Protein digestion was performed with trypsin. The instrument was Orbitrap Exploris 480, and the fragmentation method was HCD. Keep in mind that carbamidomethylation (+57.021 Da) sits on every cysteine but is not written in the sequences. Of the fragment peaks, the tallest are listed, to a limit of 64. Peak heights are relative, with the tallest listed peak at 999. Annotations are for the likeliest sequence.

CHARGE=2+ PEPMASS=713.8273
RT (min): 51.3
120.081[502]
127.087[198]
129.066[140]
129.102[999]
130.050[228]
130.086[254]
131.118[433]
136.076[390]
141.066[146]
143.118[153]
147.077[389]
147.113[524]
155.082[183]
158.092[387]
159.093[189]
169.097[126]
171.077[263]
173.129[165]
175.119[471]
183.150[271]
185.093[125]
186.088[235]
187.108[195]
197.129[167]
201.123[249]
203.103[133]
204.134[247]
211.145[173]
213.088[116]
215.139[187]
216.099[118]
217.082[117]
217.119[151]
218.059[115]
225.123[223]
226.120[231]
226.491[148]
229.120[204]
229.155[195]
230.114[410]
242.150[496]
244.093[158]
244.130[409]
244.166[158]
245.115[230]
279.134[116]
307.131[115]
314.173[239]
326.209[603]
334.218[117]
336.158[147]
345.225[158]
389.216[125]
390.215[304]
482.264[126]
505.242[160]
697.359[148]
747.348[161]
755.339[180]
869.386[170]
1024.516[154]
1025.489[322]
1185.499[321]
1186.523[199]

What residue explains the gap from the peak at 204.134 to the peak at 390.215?
gap=186.081; residue=tryptophan (W); residue mass=186.079

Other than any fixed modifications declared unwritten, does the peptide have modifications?
No modifications to list.

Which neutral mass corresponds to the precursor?
Result 1425.640 Da; calc: (m/z − 1.00728) × 2.

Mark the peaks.
y1 (147.113), y2 (204.134), y3 (390.215), y4 (505.242), y6 (755.339), y7 (869.386), y9 (1025.489), y10 (1185.499), b2 (242.150), y1-H2O (129.102), y1-NH3 (130.086), y2-NH3 (187.108), b2-NH3 (225.123), immonium Y (136.076), immonium W (159.093)

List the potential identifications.
1) LQCGVNSYDWGK [confident, 99%]

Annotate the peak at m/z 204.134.
The signal at m/z 204.134 is annotated y2: the last 2 residues (GK), charge 1+.

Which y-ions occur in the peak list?
y1, y2, y3, y4, y6, y7, y9 and y10.